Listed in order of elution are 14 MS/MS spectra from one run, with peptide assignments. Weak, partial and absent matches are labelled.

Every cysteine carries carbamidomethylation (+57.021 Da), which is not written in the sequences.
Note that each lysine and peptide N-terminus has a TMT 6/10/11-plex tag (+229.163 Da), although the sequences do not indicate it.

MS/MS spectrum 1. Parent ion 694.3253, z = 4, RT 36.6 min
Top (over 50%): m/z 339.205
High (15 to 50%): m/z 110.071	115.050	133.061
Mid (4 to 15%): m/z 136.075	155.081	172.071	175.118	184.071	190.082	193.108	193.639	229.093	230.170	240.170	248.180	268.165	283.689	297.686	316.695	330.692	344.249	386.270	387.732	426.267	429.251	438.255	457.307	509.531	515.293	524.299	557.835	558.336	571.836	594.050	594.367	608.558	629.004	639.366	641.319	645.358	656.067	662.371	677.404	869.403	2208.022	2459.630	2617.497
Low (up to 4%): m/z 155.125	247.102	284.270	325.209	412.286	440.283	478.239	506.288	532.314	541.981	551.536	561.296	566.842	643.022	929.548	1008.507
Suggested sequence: RAHT(ph)PTPGIYM(ox)GRPTHSGGGGGGGGGG (0.90)
Explained peaks: 339.21 -> b4-H3PO4^2 | 110.07 -> immonium H | 133.06 -> y2 | 115.05 -> y2-H2O | 677.40 -> b4-H3PO4 | 230.17 -> whole tag | 268.17 -> internal-PGI | 515.29 -> b8-H3PO4^2 | 155.08 -> internal-PG | 190.08 -> y3 | 136.08 -> immonium Y | 387.73 -> b5-H3PO4^2 | 172.07 -> y3-H2O | 386.27 -> b1 | 594.37 -> b3 | 229.09 -> y4-H2O | 438.26 -> b6-H3PO4^2 | 571.84 -> b9-H3PO4^2 | 193.64 -> b1^2 | 297.69 -> b3^2 | 457.31 -> b2 | 478.24 -> b6-H2O^2 | 440.28 -> b2-NH3 | 247.10 -> y4

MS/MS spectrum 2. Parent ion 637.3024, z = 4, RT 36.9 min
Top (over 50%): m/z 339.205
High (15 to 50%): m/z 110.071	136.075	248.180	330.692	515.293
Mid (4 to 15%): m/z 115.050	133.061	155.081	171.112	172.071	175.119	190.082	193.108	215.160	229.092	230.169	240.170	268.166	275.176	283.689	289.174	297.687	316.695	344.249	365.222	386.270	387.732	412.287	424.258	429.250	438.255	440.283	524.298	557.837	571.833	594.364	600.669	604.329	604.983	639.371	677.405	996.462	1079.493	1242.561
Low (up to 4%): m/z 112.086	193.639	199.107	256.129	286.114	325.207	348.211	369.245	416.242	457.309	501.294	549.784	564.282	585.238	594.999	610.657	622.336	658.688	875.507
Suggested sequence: RAHT(ph)PTPGIYM(ox)GRPTHSGGGGGG (0.90)
Explained peaks: 339.21 -> b4-H3PO4^2 | 110.07 -> immonium H | 515.29 -> b8-H3PO4^2 | 136.08 -> immonium Y | 155.08 -> internal-PG | 133.06 -> y2 | 571.83 -> b9-H3PO4^2 | 230.17 -> whole tag | 438.26 -> b6-H3PO4^2 | 115.05 -> y2-H2O | 677.41 -> b4-H3PO4 | 297.69 -> b3^2 | 190.08 -> y3 | 1242.56 -> y14-CH4SO | 387.73 -> b5-H3PO4^2 | 171.11 -> internal-GI | 268.17 -> internal-PGI | 229.09 -> y4-H2O | 386.27 -> b1 | 996.46 -> y12 | 289.17 -> b3-NH3^2 | 172.07 -> y3-H2O | 594.36 -> b3 | 440.28 -> b2-NH3 | 1079.49 -> y13-CH4SO | 585.24 -> y8 | 199.11 -> internal-PT | 564.28 -> b8^2 | 193.64 -> b1^2 | 875.51 -> b6-H3PO4 | 112.09 -> immonium R-NH3 | 256.13 -> internal-TPG | 457.31 -> b2

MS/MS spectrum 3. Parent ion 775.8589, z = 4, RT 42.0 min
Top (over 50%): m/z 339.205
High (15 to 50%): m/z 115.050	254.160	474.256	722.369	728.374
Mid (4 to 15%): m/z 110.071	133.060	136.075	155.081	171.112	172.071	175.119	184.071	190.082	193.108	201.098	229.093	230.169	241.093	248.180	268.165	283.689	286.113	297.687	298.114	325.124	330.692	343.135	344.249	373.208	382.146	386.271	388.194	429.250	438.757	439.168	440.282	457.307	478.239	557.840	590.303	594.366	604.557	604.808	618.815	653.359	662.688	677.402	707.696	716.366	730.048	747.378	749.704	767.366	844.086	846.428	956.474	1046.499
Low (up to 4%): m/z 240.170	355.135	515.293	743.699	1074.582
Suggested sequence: RAHT(ph)PTPGIYMGRPTHSGGGGGGGGGGGGGGGG (0.90)
Explained peaks: 339.21 -> b4-H3PO4^2 | 115.05 -> y2-H2O | 110.07 -> immonium H | 133.06 -> y2 | 229.09 -> y4-H2O | 677.40 -> b4-H3PO4 | 172.07 -> y3-H2O | 190.08 -> y3 | 136.08 -> immonium Y | 386.27 -> b1 | 478.24 -> b6-H2O^2 | 297.69 -> b3^2 | 230.17 -> whole tag | 268.17 -> internal-PGI | 594.37 -> b3 | 440.28 -> b2-NH3 | 653.36 -> b10-H3PO4^2 | 457.31 -> b2 | 388.19 -> b4^2 | 515.29 -> b8-H3PO4^2

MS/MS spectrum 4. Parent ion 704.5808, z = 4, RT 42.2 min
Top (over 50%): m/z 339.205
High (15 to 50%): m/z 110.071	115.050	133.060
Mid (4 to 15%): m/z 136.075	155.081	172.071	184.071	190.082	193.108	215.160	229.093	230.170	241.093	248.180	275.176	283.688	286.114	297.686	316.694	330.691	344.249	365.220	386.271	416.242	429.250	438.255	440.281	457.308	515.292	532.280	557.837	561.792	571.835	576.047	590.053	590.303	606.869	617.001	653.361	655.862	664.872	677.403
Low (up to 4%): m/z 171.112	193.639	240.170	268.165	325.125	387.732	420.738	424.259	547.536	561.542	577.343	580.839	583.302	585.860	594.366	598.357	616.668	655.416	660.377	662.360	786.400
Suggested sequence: RAHT(ph)PTPGIYMGRPTHSGGGGGGGGGGG (0.75)
Explained peaks: 339.21 -> b4-H3PO4^2 | 110.07 -> immonium H | 133.06 -> y2 | 115.05 -> y2-H2O | 677.40 -> b4-H3PO4 | 515.29 -> b8-H3PO4^2 | 230.17 -> whole tag | 229.09 -> y4-H2O | 386.27 -> b1 | 155.08 -> internal-PG | 190.08 -> y3 | 172.07 -> y3-H2O | 438.26 -> b6-H3PO4^2 | 297.69 -> b3^2 | 136.08 -> immonium Y | 571.84 -> b9-H3PO4^2 | 653.36 -> b10-H3PO4^2 | 457.31 -> b2 | 440.28 -> b2-NH3 | 171.11 -> internal-GI | 268.17 -> internal-PGI | 594.37 -> b3 | 193.64 -> b1^2 | 387.73 -> b5-H3PO4^2 | 577.34 -> b3-NH3

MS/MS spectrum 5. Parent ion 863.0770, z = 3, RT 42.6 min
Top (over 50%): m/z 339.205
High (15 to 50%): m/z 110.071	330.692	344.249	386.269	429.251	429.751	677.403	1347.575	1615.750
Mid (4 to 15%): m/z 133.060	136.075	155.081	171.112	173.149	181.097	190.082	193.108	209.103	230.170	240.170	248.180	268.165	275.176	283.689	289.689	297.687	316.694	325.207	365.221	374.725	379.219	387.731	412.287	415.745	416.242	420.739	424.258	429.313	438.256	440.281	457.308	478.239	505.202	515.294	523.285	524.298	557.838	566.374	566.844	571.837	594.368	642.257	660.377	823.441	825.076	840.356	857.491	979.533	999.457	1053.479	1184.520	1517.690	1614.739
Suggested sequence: RAHT(ph)PTPGIYMGRPTHSGGGGGGG (0.99)
Explained peaks: 339.21 -> b4-H3PO4^2 | 677.40 -> b4-H3PO4 | 110.07 -> immonium H | 1347.58 -> y15 | 386.27 -> b1 | 1615.75 -> y18 isotope | 155.08 -> internal-PG | 1053.48 -> y13 | 438.26 -> b6-H3PO4^2 | 1614.74 -> y18 | 230.17 -> whole tag | 387.73 -> b5-H3PO4^2 | 297.69 -> b3^2 | 1184.52 -> y14 | 133.06 -> y2 | 594.37 -> b3 | 440.28 -> b2-NH3 | 515.29 -> b8-H3PO4^2 | 566.37 -> a3 | 429.31 -> a2 | 136.08 -> immonium Y | 268.17 -> internal-PGI | 457.31 -> b2 | 478.24 -> b6-H2O^2 | 840.36 -> y11 | 209.10 -> internal-AH | 642.26 -> y9 | 571.84 -> b9-H3PO4^2 | 171.11 -> internal-GI | 190.08 -> y3 | 505.20 -> y8 | 1517.69 -> y17

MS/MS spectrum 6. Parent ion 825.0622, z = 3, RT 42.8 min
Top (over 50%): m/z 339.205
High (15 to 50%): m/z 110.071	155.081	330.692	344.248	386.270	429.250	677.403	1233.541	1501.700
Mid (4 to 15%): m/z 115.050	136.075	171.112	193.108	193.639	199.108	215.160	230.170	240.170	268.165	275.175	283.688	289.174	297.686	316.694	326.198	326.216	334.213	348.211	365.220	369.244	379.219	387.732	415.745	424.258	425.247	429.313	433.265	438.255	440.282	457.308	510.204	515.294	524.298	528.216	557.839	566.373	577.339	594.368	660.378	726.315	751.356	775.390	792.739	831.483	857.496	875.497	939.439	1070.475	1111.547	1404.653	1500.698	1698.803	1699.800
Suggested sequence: RAHT(ph)PTPGIYMGRPTHSGGGGG (0.99)
Explained peaks: 339.21 -> b4-H3PO4^2 | 677.40 -> b4-H3PO4 | 110.07 -> immonium H | 1501.70 -> y16 isotope | 155.08 -> internal-PG | 1233.54 -> y13 | 386.27 -> b1 | 1500.70 -> y16 | 726.32 -> y9 | 438.26 -> b6-H3PO4^2 | 1070.48 -> y12 | 297.69 -> b3^2 | 515.29 -> b8-H3PO4^2 | 230.17 -> whole tag | 939.44 -> y11 | 171.11 -> internal-GI | 594.37 -> b3 | 387.73 -> b5-H3PO4^2 | 566.37 -> a3 | 528.22 -> y7 | 457.31 -> b2 | 268.17 -> internal-PGI | 136.08 -> immonium Y | 289.17 -> b3-NH3^2 | 440.28 -> b2-NH3 | 577.34 -> b3-NH3 | 115.05 -> y2-H2O | 429.31 -> a2 | 193.64 -> b1^2 | 199.11 -> internal-PT | 875.50 -> b6-H3PO4 | 1698.80 -> y18 | 510.20 -> y7-H2O

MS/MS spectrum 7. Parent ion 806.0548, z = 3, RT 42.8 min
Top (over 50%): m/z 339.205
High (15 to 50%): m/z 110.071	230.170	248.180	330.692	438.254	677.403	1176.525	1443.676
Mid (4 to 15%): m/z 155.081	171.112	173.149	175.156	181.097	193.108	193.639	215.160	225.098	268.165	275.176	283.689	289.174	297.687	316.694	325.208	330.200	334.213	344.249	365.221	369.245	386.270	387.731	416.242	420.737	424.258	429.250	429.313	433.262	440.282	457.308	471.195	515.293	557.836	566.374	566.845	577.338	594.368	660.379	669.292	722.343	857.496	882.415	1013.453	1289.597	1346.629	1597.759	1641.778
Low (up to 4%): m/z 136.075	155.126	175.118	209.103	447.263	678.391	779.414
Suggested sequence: RAHT(ph)PTPGIYMGRPTHSGGGG (0.99)
Explained peaks: 339.21 -> b4-H3PO4^2 | 110.07 -> immonium H | 677.40 -> b4-H3PO4 | 1443.68 -> y15 | 230.17 -> whole tag | 1176.53 -> y12 | 438.25 -> b6-H3PO4^2 | 155.08 -> internal-PG | 1013.45 -> y11 | 669.29 -> y8 | 471.20 -> y6 | 1641.78 -> y17 | 1346.63 -> y14 | 594.37 -> b3 | 386.27 -> b1 | 515.29 -> b8-H3PO4^2 | 387.73 -> b5-H3PO4^2 | 457.31 -> b2 | 577.34 -> b3-NH3 | 171.11 -> internal-GI | 566.37 -> a3 | 722.34 -> y15^2 | 297.69 -> b3^2 | 440.28 -> b2-NH3 | 268.17 -> internal-PGI | 882.42 -> y10 | 225.10 -> internal-HS | 193.64 -> b1^2 | 1289.60 -> y13 | 429.31 -> a2 | 289.17 -> b3-NH3^2 | 209.10 -> internal-AH | 136.08 -> immonium Y

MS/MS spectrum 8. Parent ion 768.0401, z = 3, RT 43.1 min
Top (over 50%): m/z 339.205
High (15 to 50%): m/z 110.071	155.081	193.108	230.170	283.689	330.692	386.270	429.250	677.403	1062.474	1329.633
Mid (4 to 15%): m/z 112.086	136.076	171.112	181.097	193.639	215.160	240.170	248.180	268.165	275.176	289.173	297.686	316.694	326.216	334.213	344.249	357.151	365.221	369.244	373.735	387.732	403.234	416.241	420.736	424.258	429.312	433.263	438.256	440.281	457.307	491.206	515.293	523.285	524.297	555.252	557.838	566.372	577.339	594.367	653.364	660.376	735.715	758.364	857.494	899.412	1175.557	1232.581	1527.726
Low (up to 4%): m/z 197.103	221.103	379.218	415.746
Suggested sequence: RAHT(ph)PTPGIYMGRPTHSGG (0.99)
Explained peaks: 339.21 -> b4-H3PO4^2 | 110.07 -> immonium H | 677.40 -> b4-H3PO4 | 1329.63 -> y13 | 1062.47 -> y10 | 155.08 -> internal-PG | 230.17 -> whole tag | 386.27 -> b1 | 555.25 -> y6 | 899.41 -> y9 | 297.69 -> b3^2 | 1232.58 -> y12 | 268.17 -> internal-PGI | 440.28 -> b2-NH3 | 136.08 -> immonium Y | 193.64 -> b1^2 | 1527.73 -> y15 | 357.15 -> y4 | 515.29 -> b8-H3PO4^2 | 438.26 -> b6-H3PO4^2 | 594.37 -> b3 | 577.34 -> b3-NH3 | 171.11 -> internal-GI | 289.17 -> b3-NH3^2 | 457.31 -> b2 | 429.31 -> a2 | 112.09 -> immonium R-NH3 | 566.37 -> a3 | 653.36 -> b10-H3PO4^2 | 387.73 -> b5-H3PO4^2 | 1175.56 -> y11

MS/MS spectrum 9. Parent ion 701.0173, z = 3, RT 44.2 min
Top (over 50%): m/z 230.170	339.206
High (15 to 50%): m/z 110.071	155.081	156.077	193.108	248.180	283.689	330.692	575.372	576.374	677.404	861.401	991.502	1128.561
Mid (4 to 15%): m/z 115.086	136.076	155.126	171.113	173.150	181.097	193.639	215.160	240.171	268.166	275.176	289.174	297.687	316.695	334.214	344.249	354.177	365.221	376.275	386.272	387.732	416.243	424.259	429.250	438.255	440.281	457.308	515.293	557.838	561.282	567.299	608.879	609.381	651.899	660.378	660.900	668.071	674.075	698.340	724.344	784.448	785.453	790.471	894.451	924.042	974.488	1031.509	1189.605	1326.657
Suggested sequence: RAHT(ph)PTPGIYMGRPTH (0.99)
Explained peaks: 339.21 -> b4-H3PO4^2 | 230.17 -> whole tag | 110.07 -> immonium H | 1128.56 -> y10 | 156.08 -> y1 | 861.40 -> y7 | 677.40 -> b4-H3PO4 | 155.08 -> internal-PG | 438.26 -> b6-H3PO4^2 | 698.34 -> y6 | 297.69 -> b3^2 | 515.29 -> b8-H3PO4^2 | 386.27 -> b1 | 268.17 -> internal-PGI | 440.28 -> b2-NH3 | 1326.66 -> y12 | 354.18 -> y3 | 1031.51 -> y9 | 136.08 -> immonium Y | 457.31 -> b2 | 567.30 -> y5 | 193.64 -> b1^2 | 171.11 -> internal-GI | 387.73 -> b5-H3PO4^2 | 289.17 -> b3-NH3^2 | 974.49 -> y8

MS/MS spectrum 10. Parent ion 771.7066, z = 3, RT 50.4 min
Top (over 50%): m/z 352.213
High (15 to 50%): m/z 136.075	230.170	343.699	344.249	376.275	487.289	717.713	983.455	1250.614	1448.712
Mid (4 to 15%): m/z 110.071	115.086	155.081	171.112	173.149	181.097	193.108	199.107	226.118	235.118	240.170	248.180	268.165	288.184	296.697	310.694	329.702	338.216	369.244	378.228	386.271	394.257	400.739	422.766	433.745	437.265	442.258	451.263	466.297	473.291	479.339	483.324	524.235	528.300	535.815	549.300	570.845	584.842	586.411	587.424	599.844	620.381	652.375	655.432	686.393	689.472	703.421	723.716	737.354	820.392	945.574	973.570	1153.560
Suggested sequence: RPHT(ph)PTPGIYM(ox)GRPTYGS (0.50)
Explained peaks: 352.21 -> b4-H3PO4^2 | 230.17 -> whole tag | 1250.61 -> y12-CH4SO | 983.46 -> y9-CH4SO | 136.08 -> immonium Y | 1448.71 -> y14-CH4SO | 703.42 -> b4-H3PO4 | 310.69 -> b3^2 | 110.07 -> immonium H | 386.27 -> b1 | 451.26 -> b6-H3PO4^2 | 820.39 -> y8-CH4SO | 737.35 -> y7 | 1153.56 -> b8 | 528.30 -> b8-H3PO4^2 | 268.17 -> internal-PGI | 524.24 -> y5 | 584.84 -> b9-H3PO4^2 | 466.30 -> b2-NH3 | 400.74 -> b5-H3PO4^2 | 620.38 -> b3 | 483.32 -> b2

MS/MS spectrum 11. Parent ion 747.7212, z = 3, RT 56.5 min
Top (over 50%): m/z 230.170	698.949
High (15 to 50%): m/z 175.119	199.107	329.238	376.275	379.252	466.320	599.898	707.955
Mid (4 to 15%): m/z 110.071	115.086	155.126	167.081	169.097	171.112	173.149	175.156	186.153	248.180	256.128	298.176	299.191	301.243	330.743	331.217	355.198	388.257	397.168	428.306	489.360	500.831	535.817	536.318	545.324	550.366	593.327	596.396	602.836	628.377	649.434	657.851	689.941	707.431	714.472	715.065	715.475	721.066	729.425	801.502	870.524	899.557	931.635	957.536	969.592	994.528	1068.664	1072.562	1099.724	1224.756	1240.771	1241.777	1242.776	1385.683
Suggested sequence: TKS(ph)PTDDEVTPSAVVR isolated at M+1 (0.95)
Explained peaks: 230.17 -> whole tag | 379.25 -> b3-H3PO4^2 | 175.12 -> y1 | 593.33 -> b7-H3PO4^2 | 628.38 -> y6 | 1072.56 -> y10 | 657.85 -> b8-H3PO4^2 | 957.54 -> y9 | 729.43 -> y7 | 1385.68 -> y13 | 331.22 -> b1 | 536.32 -> b6-H3PO4^2 isotope | 535.82 -> b6-H3PO4^2

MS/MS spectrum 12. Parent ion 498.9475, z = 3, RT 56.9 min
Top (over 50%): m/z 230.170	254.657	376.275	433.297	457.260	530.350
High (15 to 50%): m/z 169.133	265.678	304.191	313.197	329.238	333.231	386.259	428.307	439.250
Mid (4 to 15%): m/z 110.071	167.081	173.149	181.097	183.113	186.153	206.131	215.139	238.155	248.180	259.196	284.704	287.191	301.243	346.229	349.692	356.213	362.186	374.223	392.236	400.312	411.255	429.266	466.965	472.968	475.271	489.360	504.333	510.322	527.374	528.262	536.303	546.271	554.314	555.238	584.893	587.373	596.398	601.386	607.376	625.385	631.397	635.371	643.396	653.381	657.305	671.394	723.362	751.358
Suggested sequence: GST(ph)PVLTPGK (0.95)
Explained peaks: 457.26 -> b3-H3PO4 | 230.17 -> whole tag | 433.30 -> y2 | 376.28 -> y1 | 530.35 -> y3 | 265.68 -> y3^2 | 287.19 -> b1 | 555.24 -> b3 | 631.40 -> y4 | 374.22 -> b2 | 723.36 -> a5 | 751.36 -> b5 | 356.21 -> b2-H2O | 653.38 -> b5-H3PO4 | 346.23 -> a2 | 554.31 -> b4-H3PO4 | 215.14 -> internal-LT | 259.20 -> a1

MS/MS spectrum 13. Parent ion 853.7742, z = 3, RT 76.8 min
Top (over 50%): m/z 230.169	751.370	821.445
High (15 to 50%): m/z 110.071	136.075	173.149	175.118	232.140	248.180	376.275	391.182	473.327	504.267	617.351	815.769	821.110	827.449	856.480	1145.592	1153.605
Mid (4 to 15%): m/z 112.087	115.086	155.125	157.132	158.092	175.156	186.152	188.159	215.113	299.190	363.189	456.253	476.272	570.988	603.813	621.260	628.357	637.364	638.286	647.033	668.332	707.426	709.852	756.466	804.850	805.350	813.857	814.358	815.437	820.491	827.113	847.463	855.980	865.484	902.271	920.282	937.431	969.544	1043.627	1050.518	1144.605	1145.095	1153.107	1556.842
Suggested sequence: CLIKS(ph)PDRLADINYEGR isolated at M+1 (0.99)
Explained peaks: 230.17 -> whole tag | 751.37 -> y6 | 232.14 -> y2 | 175.12 -> y1 | 136.08 -> immonium Y | 603.81 -> y10^2 | 112.09 -> immonium R-NH3 | 158.09 -> y1-NH3 | 709.85 -> y12^2 | 1050.52 -> y9 | 937.43 -> y8 | 215.11 -> y2-NH3 | 621.26 -> y5-NH3 | 668.33 -> internal-PDRLAD | 638.29 -> y5 | 456.25 -> internal-DRLA

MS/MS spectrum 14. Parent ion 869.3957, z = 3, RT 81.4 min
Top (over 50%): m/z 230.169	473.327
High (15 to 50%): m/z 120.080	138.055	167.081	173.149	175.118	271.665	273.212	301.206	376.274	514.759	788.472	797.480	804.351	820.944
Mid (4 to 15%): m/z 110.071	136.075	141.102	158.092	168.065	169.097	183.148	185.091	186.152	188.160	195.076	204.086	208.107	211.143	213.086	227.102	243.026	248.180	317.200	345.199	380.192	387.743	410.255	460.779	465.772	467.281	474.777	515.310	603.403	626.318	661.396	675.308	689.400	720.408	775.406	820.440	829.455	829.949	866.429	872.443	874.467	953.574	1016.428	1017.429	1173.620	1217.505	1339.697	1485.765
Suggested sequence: RSS(ph)FLQVFNNSPDESSYYR isolated at M+1 (0.45) or RS(ph)SFLQVFNNSPDESSYYR isolated at M+1 (0.25) or RSS(ph)FLQVFN(deam)NSPDESSYYR (0.25)
Explained peaks (top candidate): 230.17 -> whole tag | 120.08 -> immonium F | 175.12 -> y1 | 514.76 -> b6^2 | 271.67 -> b3-H3PO4^2 | 804.35 -> y6 | 465.77 -> b6-H3PO4^2 | 345.20 -> b4-H3PO4^2 | 136.08 -> immonium Y | 158.09 -> y1-NH3 | 1017.43 -> y8 isotope | 1217.51 -> y10 | 675.31 -> y5 | 1016.43 -> y8

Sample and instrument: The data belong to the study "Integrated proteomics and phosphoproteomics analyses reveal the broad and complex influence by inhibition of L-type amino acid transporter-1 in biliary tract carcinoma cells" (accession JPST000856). Biological source: Homo sapiens. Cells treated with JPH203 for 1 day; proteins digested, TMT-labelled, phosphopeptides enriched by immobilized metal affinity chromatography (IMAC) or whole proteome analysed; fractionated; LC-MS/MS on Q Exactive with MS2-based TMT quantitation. Conditions of this sample: strain: HuCCT1; material: biliary tract cancer cells; extract: IMAC phosphopeptide enrichment. The proteins underwent trypsin digestion. Source instrument: Q Exactive.